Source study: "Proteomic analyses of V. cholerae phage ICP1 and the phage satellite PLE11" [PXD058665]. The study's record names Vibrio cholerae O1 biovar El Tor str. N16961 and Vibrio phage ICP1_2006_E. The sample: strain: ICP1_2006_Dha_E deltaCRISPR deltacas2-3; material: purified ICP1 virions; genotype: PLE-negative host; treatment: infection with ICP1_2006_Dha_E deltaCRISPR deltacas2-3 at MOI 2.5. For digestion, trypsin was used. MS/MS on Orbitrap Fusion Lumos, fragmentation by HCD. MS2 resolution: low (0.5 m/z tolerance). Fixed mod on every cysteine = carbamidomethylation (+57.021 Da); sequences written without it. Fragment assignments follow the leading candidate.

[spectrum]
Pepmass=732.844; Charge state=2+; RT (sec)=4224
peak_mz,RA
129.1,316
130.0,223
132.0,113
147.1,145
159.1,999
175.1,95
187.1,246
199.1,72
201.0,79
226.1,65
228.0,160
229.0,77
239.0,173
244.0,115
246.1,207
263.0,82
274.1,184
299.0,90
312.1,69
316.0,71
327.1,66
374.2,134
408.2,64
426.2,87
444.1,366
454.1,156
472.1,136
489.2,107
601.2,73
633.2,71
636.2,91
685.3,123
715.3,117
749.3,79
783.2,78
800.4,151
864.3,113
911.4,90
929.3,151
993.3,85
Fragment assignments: 147.1 y(1) +K; 246.1 y(2) +V; 374.2 y(3) +K; 489.2 y(4) +D; 636.2 y(5) +M[+15.9949]; 749.3 y(6) +L; 864.3 y(7) +D; 993.3 y(8) +E; 199.1 b(2) +[-17.0265]-QS; 472.1 b(4) +SW; 601.2 b(5) +E; 129.1 y(1)-H2O; 228.0 y(2)-H2O; 454.1 b(4)-H2O; 444.1 a(4); 159.1 immonium W
Rank 1: [-17.0265]-QSSWEDLM[+15.9949]DKVK
Certainty: 99%
Modified residues: cyclisation to pyroglutamate on the N-terminus and oxidation on M8; Theoretical neutral mass: 1463.6602 Da; Intensity explained: 55%; Cleavages seen: 9 of 11; Neutral mass: 1463.673 Da